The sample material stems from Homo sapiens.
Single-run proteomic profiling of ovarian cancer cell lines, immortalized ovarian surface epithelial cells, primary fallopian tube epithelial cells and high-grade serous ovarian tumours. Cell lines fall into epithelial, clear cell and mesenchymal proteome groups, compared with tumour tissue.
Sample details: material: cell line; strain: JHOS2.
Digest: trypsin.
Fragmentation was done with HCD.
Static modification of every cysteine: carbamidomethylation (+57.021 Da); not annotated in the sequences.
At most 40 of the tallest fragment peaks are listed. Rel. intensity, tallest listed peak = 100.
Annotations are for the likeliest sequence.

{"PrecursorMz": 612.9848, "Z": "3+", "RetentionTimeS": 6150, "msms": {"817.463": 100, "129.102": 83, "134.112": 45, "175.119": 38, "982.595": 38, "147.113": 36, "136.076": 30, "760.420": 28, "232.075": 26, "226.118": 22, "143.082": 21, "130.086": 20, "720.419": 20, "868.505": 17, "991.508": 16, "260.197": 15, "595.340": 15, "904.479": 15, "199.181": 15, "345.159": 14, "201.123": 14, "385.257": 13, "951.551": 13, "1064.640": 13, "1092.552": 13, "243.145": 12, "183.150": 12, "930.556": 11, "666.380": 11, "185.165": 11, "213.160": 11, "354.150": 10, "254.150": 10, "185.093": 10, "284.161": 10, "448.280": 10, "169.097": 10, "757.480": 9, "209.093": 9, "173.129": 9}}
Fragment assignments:
- 129.10: y1-H2O
- 130.09: y1-NH3
- 147.11: y1
- 232.08: b2
- 260.20: y2
- 345.16: b3
- 448.28: y4
- 760.42: y7
- 904.48: y9
- 991.51: y10
- 1092.55: y11
Likeliest peptide: ACLVTTVTSSGPSQSTIK (prob. 0.99)
Chemical formula: C76H133N21O29S | Explained intensity: 33% | Cleavages seen: 9 of 17 | Protein: WD repeat-containing protein 11 (WDR11, Q9BZH6) | Location: 1034-1051 | Taxon: Homo sapiens